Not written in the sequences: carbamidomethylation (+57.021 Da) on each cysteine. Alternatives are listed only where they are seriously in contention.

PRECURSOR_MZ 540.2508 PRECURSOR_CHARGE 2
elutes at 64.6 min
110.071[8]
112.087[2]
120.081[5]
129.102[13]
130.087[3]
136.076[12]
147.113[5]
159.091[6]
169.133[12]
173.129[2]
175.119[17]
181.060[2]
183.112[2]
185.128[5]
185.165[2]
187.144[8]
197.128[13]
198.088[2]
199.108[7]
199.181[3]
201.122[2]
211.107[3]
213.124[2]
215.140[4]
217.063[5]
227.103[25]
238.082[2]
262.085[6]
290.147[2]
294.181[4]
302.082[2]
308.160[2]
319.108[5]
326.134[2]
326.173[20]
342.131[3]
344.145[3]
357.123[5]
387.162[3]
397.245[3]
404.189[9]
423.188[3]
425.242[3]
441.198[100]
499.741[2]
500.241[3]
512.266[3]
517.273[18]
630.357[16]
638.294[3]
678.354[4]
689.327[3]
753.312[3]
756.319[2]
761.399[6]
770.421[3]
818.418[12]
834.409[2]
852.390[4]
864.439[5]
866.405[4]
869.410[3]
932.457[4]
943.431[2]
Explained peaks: 175.119 is y1, 290.147 is y2, 404.189 is y3, 517.273 is y4, 630.357 is y5, 761.399 is y6, 818.418 is y7, 932.457 is y8, 262.085 is b2, 319.108 is b3, 387.162 is y3-NH3, 198.088 is b2-CH4SO, 302.082 is b3-NH3, 112.087 is Imm-R-NH3
Candidate: M[+15.9949]NGMLLNDR
Reliability: near certain, 99%
Modified residues: oxidation on M1 | Formula: C42H74N14O15S2 | Monoisotopic mass: 1078.4900 Da | Share of listed intensity explained: 23% | Bond coverage: 8 of 8 | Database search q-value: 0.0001 | Precursor neutral mass: 1078.487 Da | Stretches of unproven order: none

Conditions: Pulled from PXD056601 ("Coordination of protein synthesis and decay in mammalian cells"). The material is from Mus musculus. Protease: trypsin. Run on Orbitrap Exploris 480, fragmented with HCD.